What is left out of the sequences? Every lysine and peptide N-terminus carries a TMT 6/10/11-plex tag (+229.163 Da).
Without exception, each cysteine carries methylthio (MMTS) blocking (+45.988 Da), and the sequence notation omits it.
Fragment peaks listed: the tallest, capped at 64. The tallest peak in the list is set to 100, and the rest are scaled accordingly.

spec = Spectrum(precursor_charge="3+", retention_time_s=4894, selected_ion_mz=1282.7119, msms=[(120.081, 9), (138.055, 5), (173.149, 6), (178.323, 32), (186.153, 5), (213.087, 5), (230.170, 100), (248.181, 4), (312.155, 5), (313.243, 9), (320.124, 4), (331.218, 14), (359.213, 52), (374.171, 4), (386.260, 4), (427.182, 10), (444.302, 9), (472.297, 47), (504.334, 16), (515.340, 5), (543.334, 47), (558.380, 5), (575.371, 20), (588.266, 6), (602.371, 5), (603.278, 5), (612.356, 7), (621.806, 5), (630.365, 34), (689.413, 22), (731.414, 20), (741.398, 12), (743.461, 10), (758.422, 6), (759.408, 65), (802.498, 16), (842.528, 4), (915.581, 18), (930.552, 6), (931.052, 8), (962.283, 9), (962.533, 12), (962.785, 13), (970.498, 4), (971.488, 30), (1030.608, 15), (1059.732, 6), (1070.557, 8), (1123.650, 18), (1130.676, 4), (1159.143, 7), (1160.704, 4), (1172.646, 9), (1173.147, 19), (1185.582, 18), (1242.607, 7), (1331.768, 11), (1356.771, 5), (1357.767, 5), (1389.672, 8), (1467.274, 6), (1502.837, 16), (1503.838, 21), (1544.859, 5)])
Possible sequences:
- ELASQ(deam)PDVDGFLVGGASLKPEFVDIINAKQ [almost certain]
Modifications: deamidation on Q5 | Chemical formula: C166[13C]12H284N37[15N]3O53 | Error: +1.8 ppm | Cleavages seen: 18 of 29 | Protein match: Triosephosphate isomerase (Tpi1, P17751) | Species: Mus musculus | Precursor neutral mass: 3845.114 Da
Interpreted peaks: 120.081 (imm. F), 213.087 (int. PD), 230.170 (tag ion), 312.155 (int. PDV), 320.124 (int. DGF), 331.218 (a_1), 359.213 (b_1), 374.171 (int. PEF), 427.182 (int. PDVD), 444.302 (a_2), 472.297 (b_2), 504.334 (y_2), 515.340 (a_3), 543.334 (b_3), 558.380 (int. SLK), 575.371 (y_3), 588.266 (int. PEFVD), 602.371 (a_4), 612.356 (b_4-18), 630.365 (b_4), 689.413 (y_4), 731.414 (a_5), 741.398 (b_5-18), 759.408 (b_5), 802.498 (y_5), 915.581 (y_6), 930.552 (y_12^2+), 931.052 (y_12^2+ M+1), 971.488 (b_7), 1030.608 (y_7), 1070.557 (b_8), 1172.646 (b_19^2+), 1173.147 (b_19^2+ M+1), 1185.582 (b_9), 1242.607 (b_10), 1389.672 (b_11), 1502.837 (y_11), 1503.838 (y_11 M+1)

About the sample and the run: organism=Mus musculus. Sample details: strain: C57BL/6J; material: quadriceps muscle; extract: TiO2 phosphopeptide enrichment (acetyl-lysine flow-through); sex: male; mixed groups: young, aged, aged + Corylin, pooled reference. Protein digestion was performed with trypsin. MS/MS acquired on Orbitrap Fusion Lumos.